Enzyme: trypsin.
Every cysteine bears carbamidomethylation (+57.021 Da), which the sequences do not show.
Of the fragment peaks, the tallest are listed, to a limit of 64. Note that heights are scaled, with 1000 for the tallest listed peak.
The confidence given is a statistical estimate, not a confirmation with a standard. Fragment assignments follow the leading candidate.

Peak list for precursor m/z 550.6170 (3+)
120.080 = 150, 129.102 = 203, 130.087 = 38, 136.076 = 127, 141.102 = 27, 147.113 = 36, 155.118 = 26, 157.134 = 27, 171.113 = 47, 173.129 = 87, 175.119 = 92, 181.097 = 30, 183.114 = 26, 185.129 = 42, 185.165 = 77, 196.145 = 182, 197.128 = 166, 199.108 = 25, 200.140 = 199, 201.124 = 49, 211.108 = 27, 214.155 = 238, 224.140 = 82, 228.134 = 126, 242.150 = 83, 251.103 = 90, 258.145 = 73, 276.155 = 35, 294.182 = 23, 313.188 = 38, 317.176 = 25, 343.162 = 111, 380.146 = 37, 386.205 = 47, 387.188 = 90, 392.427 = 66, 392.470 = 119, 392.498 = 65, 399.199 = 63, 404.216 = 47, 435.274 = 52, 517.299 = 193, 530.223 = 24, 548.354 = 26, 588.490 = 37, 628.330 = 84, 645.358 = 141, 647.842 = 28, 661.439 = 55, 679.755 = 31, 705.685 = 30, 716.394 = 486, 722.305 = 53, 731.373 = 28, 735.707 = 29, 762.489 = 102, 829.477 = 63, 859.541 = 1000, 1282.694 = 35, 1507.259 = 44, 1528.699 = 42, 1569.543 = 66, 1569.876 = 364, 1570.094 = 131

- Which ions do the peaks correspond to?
  129.102 -> y1-H2O, 130.087 -> y1-NH3, 136.076 -> imm(Y), 147.113 -> y1, 200.140 -> a2, 211.108 -> b2-NH3, 228.134 -> b2, 258.145 -> y2-H2O, 276.155 -> y2, 313.188 -> int. LAQ, 343.162 -> b3, 380.146 -> int. DYT, 386.205 -> y3-H2O, 387.188 -> y3-NH3, 404.216 -> y3, 517.299 -> y4, 628.330 -> y5-NH3, 645.358 -> y5, 716.394 -> y6, 722.305 -> b6, 829.477 -> y7

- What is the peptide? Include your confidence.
  1. NLDYTDVLAQLQEK, probability 99%
Probable second peptide in the scan: QLPTLILFR/2 at m/z 550.85, with 175.119 -> y1, 242.150 -> b2, 435.274 -> y3, 548.354 -> y4, 661.439 -> y5, 762.489 -> y6, 859.541 -> y7